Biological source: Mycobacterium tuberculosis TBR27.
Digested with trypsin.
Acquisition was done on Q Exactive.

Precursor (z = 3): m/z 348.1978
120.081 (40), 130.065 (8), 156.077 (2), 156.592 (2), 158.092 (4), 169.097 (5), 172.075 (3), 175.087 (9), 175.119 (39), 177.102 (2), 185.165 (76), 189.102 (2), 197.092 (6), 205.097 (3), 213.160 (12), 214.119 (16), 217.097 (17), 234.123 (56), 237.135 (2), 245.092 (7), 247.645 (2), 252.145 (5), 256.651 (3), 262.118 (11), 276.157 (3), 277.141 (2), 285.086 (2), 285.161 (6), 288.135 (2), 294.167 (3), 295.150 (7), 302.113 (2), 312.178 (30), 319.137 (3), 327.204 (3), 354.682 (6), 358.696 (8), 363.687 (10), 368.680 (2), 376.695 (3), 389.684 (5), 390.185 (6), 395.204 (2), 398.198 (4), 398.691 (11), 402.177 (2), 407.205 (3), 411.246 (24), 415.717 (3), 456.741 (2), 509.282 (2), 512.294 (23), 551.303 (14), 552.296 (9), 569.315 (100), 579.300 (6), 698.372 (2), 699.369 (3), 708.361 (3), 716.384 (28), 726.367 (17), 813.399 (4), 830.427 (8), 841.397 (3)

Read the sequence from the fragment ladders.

Precursor m/z 348.1978, charge 3+, neutral mass 1041.572 Da.

y series, read from the C-terminus, beginning at water plus a proton (19.018):
y1 175.119: +156.101 = R
y2 312.178: +137.059 = H
y3 411.246: +99.068 = V
y4 512.294: +101.048 = T
y5 569.315: +57.021 = G
y6 716.384: +147.069 = F
y7 830.427: +114.043 = N
Between the last y ion and the whole peptide (MH+): 212.15 = possibly L/I + V

Take a proton (1.007) as the start and read the b series from the N-terminus:
b2 213.160: +212.153 = possibly L/I + V
b3 327.204: +114.044 = N

From these steps alone: [gap 212.153]NFGTVHR.

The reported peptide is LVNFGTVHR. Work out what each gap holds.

212.153: LV, 212.152 by calculation
Whole peptide: calculated 1041.572 Da, measured 1041.572.

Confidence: 0.99
Annotated peaks: immonium F = 120.081, y2 2+ = 156.592, y1-NH3 = 158.092, y1 = 175.119, internal-FG-CO = 177.102, a2 = 185.165, internal-FG = 205.097, b2 = 213.160, internal-VN = 214.119, internal-NF-CO = 234.123, internal-VH = 237.135, y4-H2O 2+ = 247.645, y4 2+ = 256.651, internal-NF = 262.118, y5-H2O 2+ = 276.157, y5 2+ = 285.161, y2-H2O = 294.167, y2-NH3 = 295.150, y2 = 312.178, internal-NFG = 319.137, b3 = 327.204, y6 2+ = 358.696, internal-GTVH = 395.204, y7-NH3 2+ = 407.205, y3 = 411.246, y7 2+ = 415.717, y8-NH3 2+ = 456.741, y4 = 512.294, y5-H2O = 551.303, y5 = 569.315, y6-H2O = 698.372, y6 = 716.384, y7-NH3 = 813.399, y7 = 830.427